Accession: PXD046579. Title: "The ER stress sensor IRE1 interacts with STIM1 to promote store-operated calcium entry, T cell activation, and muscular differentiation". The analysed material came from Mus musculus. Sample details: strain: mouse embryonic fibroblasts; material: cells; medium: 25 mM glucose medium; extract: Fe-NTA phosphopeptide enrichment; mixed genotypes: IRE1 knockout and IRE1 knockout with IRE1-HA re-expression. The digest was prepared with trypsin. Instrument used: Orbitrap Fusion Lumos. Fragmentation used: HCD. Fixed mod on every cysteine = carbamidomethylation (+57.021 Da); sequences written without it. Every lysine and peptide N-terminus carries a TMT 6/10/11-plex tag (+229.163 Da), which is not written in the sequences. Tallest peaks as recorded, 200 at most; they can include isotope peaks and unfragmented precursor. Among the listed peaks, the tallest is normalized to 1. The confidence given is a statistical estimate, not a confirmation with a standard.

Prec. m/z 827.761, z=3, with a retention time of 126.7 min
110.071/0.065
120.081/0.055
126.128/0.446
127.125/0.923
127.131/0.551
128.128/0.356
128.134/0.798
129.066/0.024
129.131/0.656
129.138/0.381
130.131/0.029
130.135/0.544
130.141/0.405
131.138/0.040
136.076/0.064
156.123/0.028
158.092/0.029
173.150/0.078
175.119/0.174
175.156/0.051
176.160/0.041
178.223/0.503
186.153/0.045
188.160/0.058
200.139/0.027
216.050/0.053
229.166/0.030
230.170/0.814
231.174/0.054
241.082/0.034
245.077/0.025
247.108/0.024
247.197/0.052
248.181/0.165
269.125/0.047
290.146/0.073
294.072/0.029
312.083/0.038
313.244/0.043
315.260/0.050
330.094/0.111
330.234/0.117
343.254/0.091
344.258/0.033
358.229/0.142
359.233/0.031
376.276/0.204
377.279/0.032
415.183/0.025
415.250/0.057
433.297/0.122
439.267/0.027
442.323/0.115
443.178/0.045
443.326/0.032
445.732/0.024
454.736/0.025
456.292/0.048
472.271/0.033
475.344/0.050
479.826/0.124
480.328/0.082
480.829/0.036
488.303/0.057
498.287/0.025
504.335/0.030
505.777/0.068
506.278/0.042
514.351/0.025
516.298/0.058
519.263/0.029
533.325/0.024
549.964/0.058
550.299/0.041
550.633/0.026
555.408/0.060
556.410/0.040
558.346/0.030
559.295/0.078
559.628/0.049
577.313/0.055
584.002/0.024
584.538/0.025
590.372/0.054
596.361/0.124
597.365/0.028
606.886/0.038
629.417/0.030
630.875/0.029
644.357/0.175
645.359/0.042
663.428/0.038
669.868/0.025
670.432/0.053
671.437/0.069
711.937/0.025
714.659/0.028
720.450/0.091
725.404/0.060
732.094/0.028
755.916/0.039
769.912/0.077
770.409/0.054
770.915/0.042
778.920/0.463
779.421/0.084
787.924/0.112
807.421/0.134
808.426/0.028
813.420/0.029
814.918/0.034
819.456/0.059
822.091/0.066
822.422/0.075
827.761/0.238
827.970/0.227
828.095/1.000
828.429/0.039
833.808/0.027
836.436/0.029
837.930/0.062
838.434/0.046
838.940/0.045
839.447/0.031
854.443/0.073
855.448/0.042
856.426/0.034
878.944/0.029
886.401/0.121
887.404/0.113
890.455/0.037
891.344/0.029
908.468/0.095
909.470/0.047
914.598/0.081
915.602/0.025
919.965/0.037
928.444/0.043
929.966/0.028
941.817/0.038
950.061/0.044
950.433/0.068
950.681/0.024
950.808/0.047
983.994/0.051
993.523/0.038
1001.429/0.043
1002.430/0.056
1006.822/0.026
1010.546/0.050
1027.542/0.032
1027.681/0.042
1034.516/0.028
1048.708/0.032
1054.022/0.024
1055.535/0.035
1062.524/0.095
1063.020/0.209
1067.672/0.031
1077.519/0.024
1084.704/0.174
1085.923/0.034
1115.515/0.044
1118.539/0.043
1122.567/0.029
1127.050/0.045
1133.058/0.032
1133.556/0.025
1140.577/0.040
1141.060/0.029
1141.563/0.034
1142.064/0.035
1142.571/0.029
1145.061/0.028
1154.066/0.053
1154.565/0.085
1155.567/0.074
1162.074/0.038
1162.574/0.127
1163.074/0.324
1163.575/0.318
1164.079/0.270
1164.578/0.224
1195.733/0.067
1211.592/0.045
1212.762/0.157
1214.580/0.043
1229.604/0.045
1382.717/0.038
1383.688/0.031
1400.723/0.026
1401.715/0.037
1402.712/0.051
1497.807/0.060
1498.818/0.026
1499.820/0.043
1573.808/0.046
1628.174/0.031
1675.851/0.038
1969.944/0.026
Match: QGTQYTFSSIEREEYGK
ID confidence: firm, 99%
Modifications: only the fixed ones
Chemical formula: C104[13C]8H171N25[15N]2O36
Matched intensity: 49%
Backbone bonds with an ion: 14 of 16
Protein: FACT complex subunit SSRP1 (Ssrp1, Q08943)
Protein positions: 397-413
Protein's organism: Mus musculus
Residues the ladder does not order: I10-E11
What each peak is:
mz,ion
120.081,imm(F)
126.128,reporter ion
127.125,reporter ion
127.131,reporter ion
128.128,reporter ion
128.134,reporter ion
129.131,reporter ion
129.138,reporter ion
130.131,reporter ion
130.135,reporter ion
130.141,reporter ion
131.138,reporter ion
136.076,imm(Y)
230.170,cleaved tag
231.174,cleaved tag 13C
330.234,a1+
358.229,b1+
359.233,b1+ 13C
376.276,y1+
377.279,y1+ 13C
415.250,b2+
433.297,y2+
488.303,a3+
498.287,b3-H2O+
505.777,y6++
506.278,y6++ 13C
516.298,b3+
596.361,y3+
597.365,y3+ 13C
644.357,b4+
645.359,b4+ 13C
725.404,y4+
779.421,a5+
807.421,b5+
808.426,b5+ 13C
822.091,precursor-NH3+++
822.422,precursor-NH3+++ 13C
827.761,precursor+++
836.436,y5-H2O+
837.930,y12++
838.434,y12++ 13C
838.940,y12++ 13C2
839.447,y12++ 13C3
854.443,y5+
855.448,y5+ 13C
878.944,b13++
890.455,b6-H2O+
908.468,b6+
909.470,b6+ 13C
993.523,y6-NH3+
1010.546,y6+
1027.542,a7+
1054.022,y16-NH3++
1055.535,b7+
1062.524,y16++
1063.020,y16++ 13C
1122.567,y7-NH3+
1211.592,b9-H2O+
1229.604,b9+
1573.808,y11+